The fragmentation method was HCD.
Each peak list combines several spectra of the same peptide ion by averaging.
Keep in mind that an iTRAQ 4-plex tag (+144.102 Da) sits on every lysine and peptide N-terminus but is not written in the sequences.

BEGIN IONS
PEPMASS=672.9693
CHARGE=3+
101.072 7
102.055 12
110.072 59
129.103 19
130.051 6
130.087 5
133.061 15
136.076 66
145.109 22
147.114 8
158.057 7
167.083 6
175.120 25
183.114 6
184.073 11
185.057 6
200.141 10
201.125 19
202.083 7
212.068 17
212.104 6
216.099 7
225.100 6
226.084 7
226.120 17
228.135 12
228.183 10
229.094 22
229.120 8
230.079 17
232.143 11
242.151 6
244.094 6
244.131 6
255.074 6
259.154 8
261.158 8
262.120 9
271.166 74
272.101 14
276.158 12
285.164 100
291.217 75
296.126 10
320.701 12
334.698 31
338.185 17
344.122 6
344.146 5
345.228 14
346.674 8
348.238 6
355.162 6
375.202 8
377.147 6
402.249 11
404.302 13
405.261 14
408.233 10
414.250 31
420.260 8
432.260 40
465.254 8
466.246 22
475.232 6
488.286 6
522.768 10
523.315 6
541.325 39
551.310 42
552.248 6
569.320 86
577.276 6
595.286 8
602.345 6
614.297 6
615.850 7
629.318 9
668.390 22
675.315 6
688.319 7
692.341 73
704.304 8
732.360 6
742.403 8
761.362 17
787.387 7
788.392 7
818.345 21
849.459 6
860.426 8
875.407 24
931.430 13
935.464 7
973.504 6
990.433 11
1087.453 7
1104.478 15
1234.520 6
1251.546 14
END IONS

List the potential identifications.
SLSHVFNDNS[Phospho]PEQYR
ID confidence: 0.99
Also possible: n/a

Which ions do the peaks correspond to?
b(4)(2+) at 285.164; b(4) at 569.320; y(5) at 692.341; immonium Y at 136.076; immonium H at 110.072; b(4)-18 at 551.310; b(3) at 432.260; a(4) at 541.325; b(3)-18 at 414.250; b(5)(2+) at 334.698; y(1) at 175.120; y(7)-98 at 875.407; b(5) at 668.390; cleaved tag at 145.109; y(3) at 466.246; internal LS at 201.125; y(2) at 338.185; internal ND at 230.079; y(6)-98 at 761.362; y(9)-98 at 1104.478; b(2) at 345.228; y(10)-98 at 1251.546; b(4)-18(2+) at 276.158; immonium E at 102.055; y(8)-98 at 990.433; b(1) at 232.143; b(8)(2+) at 522.768; b(6)(2+) at 408.233; internal FN at 262.120; b(7)(2+) at 465.254; y(4) at 595.286; y(5)(2+) at 346.674; internal ND-28 at 202.083; immonium Q at 101.072; internal FND at 377.147; y(5)-17 at 675.315; internal NDN at 344.122; internal SH at 225.100; internal LS-18 at 183.114; y(4)-18 at 577.276; internal PEQ at 355.162; b(10)-98(2+) at 614.297

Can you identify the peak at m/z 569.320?
The peak at m/z 569.320 is b(4): the first 4 residues (SLSH), charge 1+.

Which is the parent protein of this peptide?
tRNA (guanine(37)-N(1))-methyltransferase (PFI0700c, C0H537), residues 211 to 225.

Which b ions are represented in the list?
b1, b2, b3, b4, b5, b6, b7 and b8.